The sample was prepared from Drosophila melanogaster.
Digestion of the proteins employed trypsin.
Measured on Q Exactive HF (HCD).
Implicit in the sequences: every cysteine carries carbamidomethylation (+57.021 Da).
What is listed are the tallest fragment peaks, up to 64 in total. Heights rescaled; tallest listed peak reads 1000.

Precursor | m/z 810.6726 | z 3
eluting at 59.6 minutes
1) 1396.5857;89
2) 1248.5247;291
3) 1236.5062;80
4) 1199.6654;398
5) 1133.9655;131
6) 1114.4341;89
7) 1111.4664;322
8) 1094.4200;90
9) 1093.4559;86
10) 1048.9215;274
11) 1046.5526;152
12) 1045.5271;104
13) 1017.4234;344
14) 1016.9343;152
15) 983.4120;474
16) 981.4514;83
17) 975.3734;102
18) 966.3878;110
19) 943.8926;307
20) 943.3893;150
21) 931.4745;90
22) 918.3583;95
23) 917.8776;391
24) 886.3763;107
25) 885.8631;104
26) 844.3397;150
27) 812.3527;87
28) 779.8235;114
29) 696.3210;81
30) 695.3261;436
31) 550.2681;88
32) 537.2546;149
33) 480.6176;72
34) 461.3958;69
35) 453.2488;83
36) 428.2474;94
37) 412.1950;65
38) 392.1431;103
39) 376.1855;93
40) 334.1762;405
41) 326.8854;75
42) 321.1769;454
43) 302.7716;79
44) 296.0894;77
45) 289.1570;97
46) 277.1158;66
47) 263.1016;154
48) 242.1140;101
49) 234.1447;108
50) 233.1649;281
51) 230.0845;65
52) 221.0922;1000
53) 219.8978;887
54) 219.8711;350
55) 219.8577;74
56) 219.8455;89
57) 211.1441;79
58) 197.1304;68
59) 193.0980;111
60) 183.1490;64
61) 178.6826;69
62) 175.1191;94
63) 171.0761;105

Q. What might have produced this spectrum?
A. YGLFDFEYM(ox)HQCQGTSESSK 99%

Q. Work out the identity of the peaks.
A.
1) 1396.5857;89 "?"
2) 1248.5247;291 "y11"
3) 1236.5062;80 "?"
4) 1199.6654;398 "?"
5) 1133.9655;131 "y19^2"
6) 1114.4341;89 "?"
7) 1111.4664;322 "y10"
8) 1094.4200;90 "?"
9) 1093.4559;86 "y10-18"
10) 1048.9215;274 "y17^2"
11) 1046.5526;152 "?"
12) 1045.5271;104 "?"
13) 1017.4234;344 "b8-18"
14) 1016.9343;152 "?"
15) 983.4120;474 "y9"
16) 981.4514;83 "?"
17) 975.3734;102 "y16^2"
18) 966.3878;110 "y9-17"
19) 943.8926;307 "y16-64^2+i"
20) 943.3893;150 "y16-64^2"
21) 931.4745;90 "?"
22) 918.3583;95 "?"
23) 917.8776;391 "y15^2"
24) 886.3763;107 "?"
25) 885.8631;104 "?"
26) 844.3397;150 "y14^2"
27) 812.3527;87 "?"
28) 779.8235;114 "y13^2"
29) 696.3210;81 "?"
30) 695.3261;436 "y7"
31) 550.2681;88 "?"
32) 537.2546;149 "y5"
33) 480.6176;72 "?"
34) 461.3958;69 "?"
35) 453.2488;83 "?"
36) 428.2474;94 "?"
37) 412.1950;65 "y8^2"
38) 392.1431;103 "internal-DFE"
39) 376.1855;93 "internal-LFD"
40) 334.1762;405 "b3"
41) 326.8854;75 "?"
42) 321.1769;454 "y3"
43) 302.7716;79 "?"
44) 296.0894;77 "?"
45) 289.1570;97 "?"
46) 277.1158;66 "?"
47) 263.1016;154 "internal-FD"
48) 242.1140;101 "?"
49) 234.1447;108 "y2"
50) 233.1649;281 "?"
51) 230.0845;65 "?"
52) 221.0922;1000 "b2"
53) 219.8978;887 "?"
54) 219.8711;350 "?"
55) 219.8577;74 "?"
56) 219.8455;89 "?"
57) 211.1441;79 "?"
58) 197.1304;68 "?"
59) 193.0980;111 "a2"
60) 183.1490;64 "?"
61) 178.6826;69 "?"
62) 175.1191;94 "?"
63) 171.0761;105 "?"

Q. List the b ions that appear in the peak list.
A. b2 and b3.

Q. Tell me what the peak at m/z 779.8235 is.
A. The peak at m/z 779.8235 is the ion y13^2, which here means the last 13 residues (YMHQCQGTSESSK), charge 2+.

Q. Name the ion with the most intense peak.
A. Ion b2 is the peak at m/z 221.0922: the first 2 residues (YG), charge 1+.